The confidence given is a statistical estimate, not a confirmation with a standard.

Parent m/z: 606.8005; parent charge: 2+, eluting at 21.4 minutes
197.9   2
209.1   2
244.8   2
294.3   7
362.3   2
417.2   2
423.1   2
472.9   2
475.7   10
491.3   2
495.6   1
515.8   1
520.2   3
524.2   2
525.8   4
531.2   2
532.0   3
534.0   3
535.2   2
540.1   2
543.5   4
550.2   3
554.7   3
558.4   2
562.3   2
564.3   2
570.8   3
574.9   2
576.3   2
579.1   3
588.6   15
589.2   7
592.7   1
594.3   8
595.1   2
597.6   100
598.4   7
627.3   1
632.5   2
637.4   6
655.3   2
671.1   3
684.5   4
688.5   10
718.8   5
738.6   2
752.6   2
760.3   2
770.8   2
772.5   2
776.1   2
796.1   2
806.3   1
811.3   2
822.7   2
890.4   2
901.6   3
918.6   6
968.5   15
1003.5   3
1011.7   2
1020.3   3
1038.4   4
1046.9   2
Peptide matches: {"IMTETGEYIR": "45%", "LMTETGEYIR": "45%"}
Observed mass: 1211.586 Da
Ions assigned, taking the likeliest candidate:
- precursor-H2O²⁺, 597.6
- y8, 968.5
- y8-H2O²⁺ or b4, 475.7
- y5, 637.4
- b9, 1038.4
- y6, 738.6
- y4-H2O, 562.3
- b5, 576.3

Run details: The study covers Acetobacterium wieringae and Anaerotignum neopropionicum DSM 3847. The study asks how a synthetic co-culture of the carboxydotrophic acetogen Acetobacterium wieringae strain JM and the propionigenic Anaerotignum neopropionicum converts carbon monoxide into propionate. Co-cultures grown on CO with acetate were sampled for proteomics at the acetogenic phase (day 4) and at later propionigenic phases (days 11 and 15); gel lanes were cut into slices and measured separately. The protease here was trypsin. Instrument: LTQ Orbitrap (fragmentation by CID). Low-resolution MS/MS; allow 0.5 m/z on fragment masses.